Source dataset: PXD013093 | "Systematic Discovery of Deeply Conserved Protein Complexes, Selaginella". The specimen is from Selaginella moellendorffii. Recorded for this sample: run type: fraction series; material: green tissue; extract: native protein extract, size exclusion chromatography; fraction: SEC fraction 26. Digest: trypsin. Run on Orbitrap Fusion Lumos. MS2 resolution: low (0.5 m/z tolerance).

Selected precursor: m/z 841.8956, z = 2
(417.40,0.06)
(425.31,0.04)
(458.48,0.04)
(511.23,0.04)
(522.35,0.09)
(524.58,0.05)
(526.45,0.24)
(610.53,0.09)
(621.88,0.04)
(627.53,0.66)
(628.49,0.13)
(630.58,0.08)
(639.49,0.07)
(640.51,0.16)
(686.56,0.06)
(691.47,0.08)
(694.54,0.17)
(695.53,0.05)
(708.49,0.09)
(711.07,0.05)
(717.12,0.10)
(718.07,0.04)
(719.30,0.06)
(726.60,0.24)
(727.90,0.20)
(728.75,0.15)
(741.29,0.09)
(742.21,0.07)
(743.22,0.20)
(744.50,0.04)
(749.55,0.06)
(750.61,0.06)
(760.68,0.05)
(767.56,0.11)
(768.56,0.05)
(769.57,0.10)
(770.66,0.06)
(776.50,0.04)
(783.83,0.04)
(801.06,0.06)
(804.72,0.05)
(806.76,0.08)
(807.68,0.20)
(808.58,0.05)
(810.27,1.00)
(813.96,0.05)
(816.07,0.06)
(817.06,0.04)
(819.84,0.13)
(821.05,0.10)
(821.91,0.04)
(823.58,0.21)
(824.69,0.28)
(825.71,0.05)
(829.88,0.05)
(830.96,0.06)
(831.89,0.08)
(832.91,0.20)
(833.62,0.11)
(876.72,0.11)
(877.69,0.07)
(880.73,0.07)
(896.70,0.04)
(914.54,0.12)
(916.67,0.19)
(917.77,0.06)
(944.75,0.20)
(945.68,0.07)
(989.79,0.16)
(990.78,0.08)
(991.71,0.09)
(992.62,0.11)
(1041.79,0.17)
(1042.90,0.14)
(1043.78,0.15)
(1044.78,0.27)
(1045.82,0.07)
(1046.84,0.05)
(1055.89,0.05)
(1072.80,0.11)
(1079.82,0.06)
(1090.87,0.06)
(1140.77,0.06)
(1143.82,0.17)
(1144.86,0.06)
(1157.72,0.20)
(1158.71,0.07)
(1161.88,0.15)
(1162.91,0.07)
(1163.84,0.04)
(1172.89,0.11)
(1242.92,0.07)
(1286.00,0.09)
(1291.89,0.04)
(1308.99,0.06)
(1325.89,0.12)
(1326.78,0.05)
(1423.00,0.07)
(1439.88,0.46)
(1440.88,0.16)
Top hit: SYM[Oxidation]LQQFENPANPK 0.99
Chemical formula: C74H111N19O24S
Error: -0.2 ppm
Intensity explained: 27%
Protein: Cysteine synthase (SELMODRAFT_232271, D8RT31)
Residues: 125-138
Organism: Selaginella moellendorffii
Termini: one end was not made by the enzyme
Ions assigned: 1439.88: b12+, 1044.78: y9+, 526.45: y5+, 1157.72: b9+, 916.67: y8+, 1440.88: b12+ isotope, 640.51: y6+, 1043.78: b8+, 1325.89: b11+, 914.54: b7+, 1172.89: y10+, 767.56: b6+, 717.12: y12++, 769.57: y7+, 1286.00: y11+, 639.49: b5+, 1158.71: b9+ isotope, 1045.82: y9+ isotope, 917.77: y8+ isotope, 750.61: b6-NH3+, 749.55: b6-H2O+, 768.56: b6+ isotope, 1326.78: b11+ isotope